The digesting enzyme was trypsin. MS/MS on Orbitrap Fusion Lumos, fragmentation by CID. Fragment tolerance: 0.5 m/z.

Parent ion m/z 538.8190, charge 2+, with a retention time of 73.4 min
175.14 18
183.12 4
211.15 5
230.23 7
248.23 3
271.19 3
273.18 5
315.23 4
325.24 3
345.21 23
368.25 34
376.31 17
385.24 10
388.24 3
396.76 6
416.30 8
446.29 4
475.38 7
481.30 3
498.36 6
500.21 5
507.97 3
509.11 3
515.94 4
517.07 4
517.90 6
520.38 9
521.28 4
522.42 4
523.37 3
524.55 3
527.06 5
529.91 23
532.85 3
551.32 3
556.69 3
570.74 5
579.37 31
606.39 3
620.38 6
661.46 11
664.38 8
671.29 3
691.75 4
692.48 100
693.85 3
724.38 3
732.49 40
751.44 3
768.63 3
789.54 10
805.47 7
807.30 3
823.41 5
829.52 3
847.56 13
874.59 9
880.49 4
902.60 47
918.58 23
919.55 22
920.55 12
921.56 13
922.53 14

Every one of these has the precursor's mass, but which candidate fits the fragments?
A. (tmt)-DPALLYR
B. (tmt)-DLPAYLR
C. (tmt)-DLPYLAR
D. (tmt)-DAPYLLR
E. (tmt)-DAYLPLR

Selected: E, (tmt)-DAYLPLR.

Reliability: confident
Annotated peaks: b4 692.48, b6 902.60, y6 732.49, y3-NH3 368.25, b3 579.37, prec-H2O²⁺ 529.91, b1 345.21, y1 175.14, y5 661.46, y3 385.24, b5 789.54, a6 874.59, b2 416.30, y4 498.36, a2 388.24, a3 551.32, y2-NH3 271.19